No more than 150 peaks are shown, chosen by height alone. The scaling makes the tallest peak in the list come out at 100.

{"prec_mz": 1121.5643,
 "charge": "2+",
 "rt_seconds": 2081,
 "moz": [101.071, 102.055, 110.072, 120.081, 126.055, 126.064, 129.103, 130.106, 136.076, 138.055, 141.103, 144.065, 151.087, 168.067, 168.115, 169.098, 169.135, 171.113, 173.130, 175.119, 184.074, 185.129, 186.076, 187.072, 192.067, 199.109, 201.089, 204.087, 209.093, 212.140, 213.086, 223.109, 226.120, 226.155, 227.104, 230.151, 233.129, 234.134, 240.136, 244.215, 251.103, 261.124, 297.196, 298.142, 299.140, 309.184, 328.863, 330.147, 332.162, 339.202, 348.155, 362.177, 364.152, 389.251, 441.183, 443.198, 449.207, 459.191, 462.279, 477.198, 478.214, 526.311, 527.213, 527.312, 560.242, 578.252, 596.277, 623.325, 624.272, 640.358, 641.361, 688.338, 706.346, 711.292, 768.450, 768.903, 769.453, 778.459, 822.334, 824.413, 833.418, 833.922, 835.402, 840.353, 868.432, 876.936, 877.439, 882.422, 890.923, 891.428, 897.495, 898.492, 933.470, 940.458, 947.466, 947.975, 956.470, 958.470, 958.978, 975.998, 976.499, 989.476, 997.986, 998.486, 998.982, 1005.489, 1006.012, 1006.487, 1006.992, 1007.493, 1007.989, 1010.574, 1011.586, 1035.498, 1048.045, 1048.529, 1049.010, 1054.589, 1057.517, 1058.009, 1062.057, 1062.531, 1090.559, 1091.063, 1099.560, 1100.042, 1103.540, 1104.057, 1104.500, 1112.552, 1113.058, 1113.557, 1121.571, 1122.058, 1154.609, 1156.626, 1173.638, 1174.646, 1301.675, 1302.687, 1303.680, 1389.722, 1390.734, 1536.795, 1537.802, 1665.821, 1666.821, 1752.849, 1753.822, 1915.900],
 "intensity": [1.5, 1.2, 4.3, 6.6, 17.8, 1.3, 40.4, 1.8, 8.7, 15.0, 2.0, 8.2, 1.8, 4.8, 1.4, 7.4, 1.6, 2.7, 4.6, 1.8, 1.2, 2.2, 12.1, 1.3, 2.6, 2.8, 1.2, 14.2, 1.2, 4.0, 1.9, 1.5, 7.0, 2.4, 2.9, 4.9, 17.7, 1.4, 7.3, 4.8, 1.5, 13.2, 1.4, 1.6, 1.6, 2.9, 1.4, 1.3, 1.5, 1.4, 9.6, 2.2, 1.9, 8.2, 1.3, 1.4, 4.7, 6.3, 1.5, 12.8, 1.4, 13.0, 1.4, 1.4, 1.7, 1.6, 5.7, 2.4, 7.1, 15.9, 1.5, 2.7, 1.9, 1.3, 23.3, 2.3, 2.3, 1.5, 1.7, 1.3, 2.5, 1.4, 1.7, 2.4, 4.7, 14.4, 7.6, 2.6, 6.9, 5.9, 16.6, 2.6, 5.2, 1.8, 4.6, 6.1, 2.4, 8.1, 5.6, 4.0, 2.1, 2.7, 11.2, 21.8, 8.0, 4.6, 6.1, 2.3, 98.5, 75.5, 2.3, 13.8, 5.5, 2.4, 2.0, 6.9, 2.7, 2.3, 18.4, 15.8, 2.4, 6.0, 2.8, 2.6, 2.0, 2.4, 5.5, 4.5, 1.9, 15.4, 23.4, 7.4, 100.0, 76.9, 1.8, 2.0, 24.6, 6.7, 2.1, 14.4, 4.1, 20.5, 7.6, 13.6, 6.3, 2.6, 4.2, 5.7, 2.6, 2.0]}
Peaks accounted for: 102.055 is y1-H2O | 110.072 is immonium H | 120.081 is immonium F | 136.076 is immonium Y | 171.113 is int. TP-CO | 199.109 is int. TP | 212.140 is b2-H2O | 223.109 is int. YS-CO | 230.151 is b2 | 233.129 is int. PY-CO | 234.134 is int. PY-CO iso1 | 251.103 is int. YS | 261.124 is int. PY | 330.147 is int. PYS-H2O | 348.155 is int. PYS | 364.152 is int. SEF | 389.251 is y3 | 449.207 is int. TPYS | 477.198 is int. PYSE | 526.311 is y4 | 527.213 is int. YSEF | 527.312 is y4 iso1 | 623.325 is y5-NH3 | 624.272 is int. PYSEF | 640.358 is y5 | 641.361 is y5 iso1 | 688.338 is b6-H2O | 706.346 is b6 | 768.450 is y6 | 768.903 is y12++ | 769.453 is y6 iso1 | 824.413 is y13-H2O++ | 833.418 is y13++ | 833.922 is y13++ iso1 | 835.402 is b7-H2O | 868.432 is y14-NH3++ | 876.936 is y14++ | 877.439 is y14++ iso1 | 897.495 is y7 | 898.492 is y7 iso1 | 940.458 is b8 | 958.470 is y15++ | 958.978 is y15++ iso1 | 997.986 is y16-H2O++ | 998.486 is y16-NH3++ | 998.982 is y16-NH3++ iso1 | 1005.489 is b16++ | 1006.992 is y16++ | 1007.493 is y16++ iso1 | 1007.989 is y16++ iso2 | 1010.574 is y8 | 1011.586 is y8 iso1 | 1048.529 is y17-H2O++ | 1049.010 is y17-NH3++ | 1057.517 is y17++ | 1058.009 is y17++ iso1 | 1112.552 is prec-H2O++ | 1113.058 is prec-NH3++ | 1113.557 is prec-NH3++ iso1 | 1121.571 is prec++ | 1156.626 is y9-NH3 | 1173.638 is y9 | 1174.646 is y9 iso1 | 1302.687 is y10 | 1303.680 is y10 iso1 | 1389.722 is y11 | 1390.734 is y11 iso1 | 1536.795 is y12 | 1537.802 is y12 iso1 | 1665.821 is y13 | 1666.821 is y13 iso1 | 1752.849 is y14 | 1915.900 is y15
Peptide call: KTPYSEFSEYLEKNHRIT (confidence 99%)
Formula: C101H152N26O32 | Calculated monoisotopic mass: 2241.1066 Da | Precursor mass error: +3.3 ppm | Share of listed intensity explained: 67% | Bonds covered: 16 of 17 | Protein match: Small ribosomal subunit protein uS5 (LOC103510157, Q0PXW7) | Position in protein: 250-267 | Protein's organism: Diaphorina citri | Neutral mass: 2241.114 Da

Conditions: Organism of origin: Diaphorina citri. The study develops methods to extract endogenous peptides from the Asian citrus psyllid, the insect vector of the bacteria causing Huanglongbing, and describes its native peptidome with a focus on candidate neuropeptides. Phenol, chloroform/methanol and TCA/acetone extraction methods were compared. These peptides were analyzed without prior protease digestion. Instrument: Orbitrap Fusion Lumos.